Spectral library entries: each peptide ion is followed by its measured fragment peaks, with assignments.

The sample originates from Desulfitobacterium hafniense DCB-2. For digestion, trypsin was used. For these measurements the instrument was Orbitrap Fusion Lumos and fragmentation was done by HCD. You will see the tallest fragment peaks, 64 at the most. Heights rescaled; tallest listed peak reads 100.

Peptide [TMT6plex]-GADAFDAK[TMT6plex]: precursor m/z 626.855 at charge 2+
120.0819	2	imm. F
121.9525	2	?
156.1246	3	?
173.1512	11	?
176.1614	3	?
178.2506	2	?
186.1547	12	?
188.1614	4	?
221.1621	3	?
229.1690	3	?
230.1724	89	tag ion
259.1993	6	a1
287.1944	16	b1
292.1999	4	?
330.2372	14	a2
331.2213	4	?
334.1430	2	internal DAF
358.2323	14	b2
359.2166	4	?
375.2589	4	?
376.2429	4	?
376.2796	33	y1
401.2750	8	?
407.2280	2	?
447.3173	86	y2
473.2604	100	b3
474.2444	18	?
489.3646	6	?
516.3031	4	a4
544.2982	27	b4
562.3452	18	y3
617.4244	4	?
617.8517	5	precursor-H2O 2+
637.3091	6	?
654.3360	2	?
663.3725	13	a5
691.3677	17	b5
708.3948	3	?
709.4146	12	y4
719.3885	2	?
734.4098	5	?
737.3737	4	?
765.3683	15	?
780.4520	33	y5
806.3953	92	b6
849.4384	3	a7
877.4336	13	b7
878.4507	8	y6-NH3
894.4595	2	?
895.4433	7	?
895.4878	2	y6
896.4625	4	?
942.4700	4	?
944.4647	2	?
966.5172	6	y7
1023.5396	15	?
1067.5555	2	?
1077.5640	3	?
1078.5665	4	?
1079.5746	7	?
1080.5647	15	?
1094.5808	17	?
1095.5883	32	?
1097.5865	93	?
How sure: 0.99

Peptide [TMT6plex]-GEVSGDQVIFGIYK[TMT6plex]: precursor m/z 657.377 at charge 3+
100.2707	2	?
101.0718	2	imm. Q
120.0817	11	imm. F
133.0619	3	?
136.0768	3	imm. Y
143.1191	2	?
145.0620	3	internal SG
173.0571	6	internal GD
176.1611	2	?
178.2537	2	?
183.1143	2	?
205.0988	3	internal FG
226.0840	2	?
230.1721	17	tag ion
233.1668	4	internal IF-CO
244.0948	5	internal DQ
260.0899	11	internal SGD
261.1619	3	internal IF
283.1060	2	?
287.1941	2	b1
292.6683	4	?
301.1168	3	internal GDQ
301.6736	5	?
318.1839	5	internal IFG
321.1792	4	?
376.2790	30	y1
378.6932	2	?
381.2165	1	?
387.2066	1	?
387.6987	6	?
388.1495	3	internal SGDQ
388.2429	2	a2
396.2119	3	?
416.2378	15	b2
451.7285	3	?
487.3120	5	a3
501.2629	5	?
515.3072	34	b3
538.3411	2	?
539.3438	64	y2
574.3447	2	a4
584.3293	3	b4-H2O
602.3397	23	b4
641.3510	3	b5-H2O
652.4285	12	y3
659.3616	19	b5
676.3885	2	y10-NH3 2+
702.4040	2	?
708.4474	1	?
709.4502	45	y4
756.3788	2	b6-H2O
773.3907	2	?
774.3890	63	b6
791.4159	9	?
856.5196	36	y5
874.4537	15	a7
884.4377	2	b7-H2O
901.4479	3	?
902.4485	100	b7
969.6043	8	y6
973.5225	11	a8
1001.5176	43	b8
1114.6027	7	b9
1318.6920	2	b11
How sure: 0.99

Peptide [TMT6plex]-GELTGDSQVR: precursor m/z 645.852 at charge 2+
101.0717	6	imm. Q
110.0722	10	?
112.0878	5	imm. R-NH3
115.0877	3	?
116.0715	6	?
142.0986	5	?
158.0936	16	y1-NH3
175.1203	57	y1
178.2513	15	?
178.2576	3	?
183.1145	3	?
188.1611	5	?
216.0995	15	internal SQ
230.1720	34	tag ion
242.0790	5	?
257.1628	16	y2-NH3
259.1987	6	a1
274.1053	5	internal TGD
274.1896	8	y2
287.1940	8	b1
306.6844	4	?
315.1685	4	internal SQV
331.2204	4	?
335.1943	4	?
368.1960	4	?
376.2786	5	?
388.2426	16	a2
402.2491	3	y3
416.2377	38	b2
431.2189	4	?
471.2708	4	y4-H2O
489.2816	100	y4
501.3276	10	a3
529.3229	25	b3
586.3431	4	?
614.3334	5	?
623.8381	6	?
630.3707	16	b4
636.8447	8	precursor-H2O 2+
643.3648	6	?
661.3303	8	y6
687.3935	9	b5
704.4219	3	?
730.4350	7	?
762.3785	14	y7
802.4201	80	b6
861.4581	6	a7
867.4453	4	?
871.4435	9	b7-H2O
875.4634	18	y8
889.4523	22	b7
906.4797	8	?
989.5146	13	a8
999.5023	6	b8-H2O
1004.5065	9	y9
1017.5113	29	b8
1061.5284	17	?
1114.5513	3	?
1115.5457	11	?
1118.5508	10	?
1132.5653	39	?
1133.5653	57	?
1135.5748	32	?
1136.5732	34	?
How sure: 0.99

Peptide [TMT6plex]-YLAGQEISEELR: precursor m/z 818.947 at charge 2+
120.0818	3	?
136.0768	5	imm. Y
158.0937	3	y1-NH3
173.1509	6	?
175.1203	11	y1
175.1576	6	?
176.1609	9	?
178.2537	22	?
186.1544	5	?
188.1610	10	?
230.1720	100	tag ion
247.1982	5	?
288.2054	10	y2
330.2365	17	?
358.2319	22	?
365.2418	8	a1
376.2790	33	?
393.2373	10	b1
415.2540	11	?
472.2758	4	?
488.3072	6	b2-H2O
489.3638	8	?
506.3217	6	b2
516.3027	8	?
575.3401	3	?
576.3970	22	?
577.3589	6	b3
603.3350	16	?
634.3810	4	b4
688.4258	6	?
691.4239	11	?
716.4199	11	?
746.4132	4	y6
762.4420	5	b5
806.4514	5	?
807.4557	8	?
809.9738	4	?
829.5057	4	?
830.5076	8	?
891.4844	9	b6
919.5367	4	?
920.5410	7	?
921.5412	8	?
944.5330	7	?
945.5357	18	?
1033.6265	4	?
1034.6273	5	?
1043.5455	4	?
1059.5626	7	?
1060.5579	17	?
1121.6617	5	?
1131.5718	5	y10
1146.5962	3	?
1147.5992	4	?
1148.5961	8	?
1233.6887	4	?
1244.6562	9	y11
1261.6835	5	?
1278.7222	6	?
1279.7261	14	?
1461.8102	4	?
1477.8292	4	?
1478.8208	15	?
1479.8204	18	?
How sure: 0.99

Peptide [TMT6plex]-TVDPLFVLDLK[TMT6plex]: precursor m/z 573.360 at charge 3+
120.0817	100	imm. F
136.0767	5	?
159.0778	8	?
171.1507	9	?
175.1205	12	?
178.2525	14	?
185.0696	5	?
185.0934	8	?
187.0728	36	?
188.1610	5	?
198.7446	5	?
201.1247	9	internal LD-CO
219.1509	5	?
220.0986	13	?
229.1196	5	internal LD
229.1686	8	?
230.1720	74	tag ion
248.0943	14	?
255.1473	8	?
286.1422	43	?
296.1345	5	?
300.0133	5	?
307.6741	7	?
315.2619	23	?
319.1313	14	?
329.2410	8	?
330.1475	7	?
331.2208	7	b1
343.2578	18	?
376.2792	68	y1
378.6172	6	?
385.2110	9	?
414.2949	29	?
415.2981	39	?
430.2899	12	b2
434.4139	5	?
445.4086	6	?
474.3355	32	?
477.3277	31	?
485.3322	9	?
486.3372	10	?
489.3642	52	y2
501.3262	11	?
502.3311	65	?
545.3184	69	b3
548.2805	15	?
592.3557	21	?
598.4162	11	?
604.3916	59	y3
642.3719	28	b4
643.3354	12	?
663.3932	34	?
717.4772	30	y4
727.4605	22	a5
755.4564	80	b5
762.4625	23	?
773.4470	7	?
827.4590	10	?
835.6946	6	?
842.5028	7	?
874.5285	13	a6
902.5255	33	b6
1001.5970	10	b7
1092.9688	7	?
How sure: 0.99